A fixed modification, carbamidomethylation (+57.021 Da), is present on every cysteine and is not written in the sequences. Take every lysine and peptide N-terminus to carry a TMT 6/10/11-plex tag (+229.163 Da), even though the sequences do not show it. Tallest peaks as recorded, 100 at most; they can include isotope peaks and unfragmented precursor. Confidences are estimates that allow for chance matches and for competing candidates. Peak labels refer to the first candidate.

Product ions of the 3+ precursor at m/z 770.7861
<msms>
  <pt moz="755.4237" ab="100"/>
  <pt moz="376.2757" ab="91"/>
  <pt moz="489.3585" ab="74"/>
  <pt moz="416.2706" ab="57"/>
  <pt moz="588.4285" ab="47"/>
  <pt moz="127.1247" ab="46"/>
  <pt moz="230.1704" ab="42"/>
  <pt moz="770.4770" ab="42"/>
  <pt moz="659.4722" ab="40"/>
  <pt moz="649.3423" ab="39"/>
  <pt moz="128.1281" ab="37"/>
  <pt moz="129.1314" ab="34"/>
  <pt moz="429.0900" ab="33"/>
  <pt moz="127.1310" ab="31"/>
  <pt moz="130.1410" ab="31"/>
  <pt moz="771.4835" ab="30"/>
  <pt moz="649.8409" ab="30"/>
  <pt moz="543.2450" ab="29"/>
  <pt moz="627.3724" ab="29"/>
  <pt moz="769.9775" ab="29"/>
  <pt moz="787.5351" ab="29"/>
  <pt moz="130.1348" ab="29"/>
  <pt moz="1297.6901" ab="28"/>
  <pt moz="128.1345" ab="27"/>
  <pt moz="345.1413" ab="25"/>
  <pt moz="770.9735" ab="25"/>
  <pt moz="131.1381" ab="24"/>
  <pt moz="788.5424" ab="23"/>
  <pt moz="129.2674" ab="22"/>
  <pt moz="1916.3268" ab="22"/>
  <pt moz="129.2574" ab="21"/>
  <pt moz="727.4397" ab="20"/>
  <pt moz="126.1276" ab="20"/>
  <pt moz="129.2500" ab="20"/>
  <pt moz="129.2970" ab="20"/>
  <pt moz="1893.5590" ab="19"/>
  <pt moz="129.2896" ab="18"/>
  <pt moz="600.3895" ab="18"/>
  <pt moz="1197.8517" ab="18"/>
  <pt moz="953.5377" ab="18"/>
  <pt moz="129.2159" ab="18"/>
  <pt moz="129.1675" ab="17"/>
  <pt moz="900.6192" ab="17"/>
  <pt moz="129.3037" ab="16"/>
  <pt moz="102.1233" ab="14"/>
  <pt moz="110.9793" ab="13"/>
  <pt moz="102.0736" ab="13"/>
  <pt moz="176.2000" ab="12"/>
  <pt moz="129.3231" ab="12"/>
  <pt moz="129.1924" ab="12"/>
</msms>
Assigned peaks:
376.28,y1
489.36,y2
588.43,y3
659.47,y4
787.54,y5
900.62,y6
416.27,b2
627.37,b4
755.42,b5
953.54,b7
1297.69,b10
345.14,internal-TNE
543.25,internal-PTTNE
230.17,intact tag
126.13,tag reporter
127.12,tag reporter
127.13,tag reporter
128.13,tag reporter
128.13,tag reporter
129.13,tag reporter
130.13,tag reporter
130.14,tag reporter
131.14,tag reporter
788.54,y5 13C
Match: SVPNQPTTNEILQAVLK (confidence 99%)
Mods: only the fixed ones | Formula: C97[13C]8H178N24[15N]2O31 | Calculated mass: 2309.3360 Da | Precursor error: +0.2 ppm | Bonds covered: 11 of 16 | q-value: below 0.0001 | Source protein: Ecm29 proteasome adaptor and scaffold (Ecpas, A0A8I6A123) | Measured neutral mass: 2309.336 Da | Order not shown by the fragments: S1-V2, P3-N4, P6-T7, T8-E10

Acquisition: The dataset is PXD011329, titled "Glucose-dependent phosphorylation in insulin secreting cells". Sample organism: Rattus norvegicus. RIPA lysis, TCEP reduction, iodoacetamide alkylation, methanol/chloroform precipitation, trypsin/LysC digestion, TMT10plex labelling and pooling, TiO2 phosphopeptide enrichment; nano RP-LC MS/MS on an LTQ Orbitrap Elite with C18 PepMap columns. Sample conditions: strain: INS-1E; material: cell lysate; medium: Krebs-Ringer bicarbonate HEPES buffer; multiplexed conditions: high glucose 16.7 mM and low glucose 2.5 mM at 5, 30 and 60 min. The protease used was trypsin. MS instrument: LTQ Orbitrap Elite.